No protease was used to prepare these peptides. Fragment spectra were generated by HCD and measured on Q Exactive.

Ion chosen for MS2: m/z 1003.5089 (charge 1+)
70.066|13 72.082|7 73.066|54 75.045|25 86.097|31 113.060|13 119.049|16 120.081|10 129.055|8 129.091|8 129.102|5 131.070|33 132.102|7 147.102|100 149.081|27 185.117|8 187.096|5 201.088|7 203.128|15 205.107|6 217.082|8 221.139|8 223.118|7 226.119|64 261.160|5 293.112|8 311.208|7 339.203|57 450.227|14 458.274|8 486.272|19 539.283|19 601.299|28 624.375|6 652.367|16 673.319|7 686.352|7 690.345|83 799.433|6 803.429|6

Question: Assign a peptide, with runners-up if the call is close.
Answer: AEIPQIFDA, probability 0.99

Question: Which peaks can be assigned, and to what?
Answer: y6 = 690.345, y7 = 803.429, b2 = 201.088, b5 = 539.283, b6 = 652.367, b7 = 799.433, y6-NH3 = 673.319, a6 = 624.375, internal-IPQ = 339.203, internal-PQIF = 486.272, internal-PQIFD = 601.299, imm. P = 70.066, imm. L/I = 86.097, imm. F = 120.081

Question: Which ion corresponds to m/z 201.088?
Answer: m/z 201.088 is due to b2, that is, the first 2 residues (AE), charge 1+.

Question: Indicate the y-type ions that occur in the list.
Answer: y6 and y7.